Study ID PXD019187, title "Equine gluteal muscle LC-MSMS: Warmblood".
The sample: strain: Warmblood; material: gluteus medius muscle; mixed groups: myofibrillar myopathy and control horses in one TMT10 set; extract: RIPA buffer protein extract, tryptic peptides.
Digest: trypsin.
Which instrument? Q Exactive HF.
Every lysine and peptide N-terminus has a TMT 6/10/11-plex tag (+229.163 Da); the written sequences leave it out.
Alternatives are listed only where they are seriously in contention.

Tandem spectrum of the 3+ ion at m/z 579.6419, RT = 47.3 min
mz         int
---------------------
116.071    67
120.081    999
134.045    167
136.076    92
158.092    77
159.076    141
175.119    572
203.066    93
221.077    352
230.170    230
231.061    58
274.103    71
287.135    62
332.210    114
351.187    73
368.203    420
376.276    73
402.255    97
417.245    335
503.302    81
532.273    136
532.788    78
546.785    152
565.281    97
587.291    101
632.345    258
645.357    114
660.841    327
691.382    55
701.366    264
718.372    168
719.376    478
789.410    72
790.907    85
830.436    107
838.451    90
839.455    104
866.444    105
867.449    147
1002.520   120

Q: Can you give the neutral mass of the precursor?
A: Mass (neutral) 1735.904 Da, computed as (m/z − 1.00728) × 3.

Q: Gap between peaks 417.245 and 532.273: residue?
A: Observed 115.028, residue mass 115.027, matched to aspartate (D).

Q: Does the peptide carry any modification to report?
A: The answer is no.

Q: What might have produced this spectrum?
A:
#1 YRADATGQLDLER, probability 0.99

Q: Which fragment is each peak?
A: 136.076 [imm. Y], 158.092 [y1-NH3+], 175.119 [y1+], 230.170 [cleaved tag], 287.135 [y2-NH3+], 368.203 [b4++], 417.245 [y3+], 532.273 [y4+], 546.785 [b8++], 645.357 [y5+], 660.841 [b10++], 718.372 [b4-NH3+], 789.410 [b5-NH3+], 830.436 [y7+], 1002.520 [y9+]

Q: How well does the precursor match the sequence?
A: With a calculated m/z of 579.6425, the error comes to -1.0 ppm.